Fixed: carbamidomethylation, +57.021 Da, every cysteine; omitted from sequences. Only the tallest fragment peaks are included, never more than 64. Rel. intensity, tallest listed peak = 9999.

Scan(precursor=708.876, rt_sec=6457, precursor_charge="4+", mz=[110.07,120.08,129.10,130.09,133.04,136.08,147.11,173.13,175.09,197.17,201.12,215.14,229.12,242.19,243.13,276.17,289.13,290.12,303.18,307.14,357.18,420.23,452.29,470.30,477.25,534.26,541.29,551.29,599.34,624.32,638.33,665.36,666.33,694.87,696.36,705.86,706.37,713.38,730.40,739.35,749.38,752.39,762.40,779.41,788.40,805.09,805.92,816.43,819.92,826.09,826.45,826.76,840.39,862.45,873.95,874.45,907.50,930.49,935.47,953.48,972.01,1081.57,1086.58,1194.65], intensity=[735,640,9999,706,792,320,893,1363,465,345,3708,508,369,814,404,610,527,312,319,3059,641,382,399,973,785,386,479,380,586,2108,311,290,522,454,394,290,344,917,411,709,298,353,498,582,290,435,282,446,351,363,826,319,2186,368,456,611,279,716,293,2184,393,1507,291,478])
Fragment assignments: 147.11 y1+ | 307.14 y2+ | 420.23 y3+ | 477.25 y4+ | 624.32 y5+ | 739.35 y6+ | 840.39 y7+ | 953.48 y8+ | 1081.57 y9+ | 541.29 y9++ | 1194.65 y10+ | 694.87 y12++ | 752.39 y13++ | 816.43 y14++ | 873.95 y15++ | 930.49 y16++ | 788.40 y20+++ | 826.09 y21+++ | 229.12 b2+ | 470.30 b4+ | 599.34 b5+ | 713.38 b6+ | 665.36 b11++ | 819.92 b14++ | 805.09 b21+++ | 129.10 y1-H2O+ | 130.09 y1-NH3+ | 289.13 y2-H2O+ | 290.12 y2-NH3+ | 935.47 y8-H2O+ | 452.29 b4-H2O+ | 696.36 b6-NH3+ | 201.12 a2+ | 215.14 IT internal | 242.19 IK internal | 243.13 LE internal | 357.18 LEN internal | 110.07 imm. H | 120.08 imm. F | 133.04 imm. C(cam) | 874.45 y15++ isotope
First choice: DIKLENLM(+15.99)LDKDGHIKITDFGLCK (prob. 50%); or DLKLENLM(+15.99)LDKDGHIKITDFGLCK (prob. 50%)
The sequence fits with Ile and with Leu.
Measured neutral mass: 2831.475 Da

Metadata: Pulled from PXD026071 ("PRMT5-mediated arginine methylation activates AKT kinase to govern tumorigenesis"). Sample source (organism): Homo sapiens. The peptides come from proteins digested with trypsin. Acquired on Orbitrap Fusion Lumos with HCD.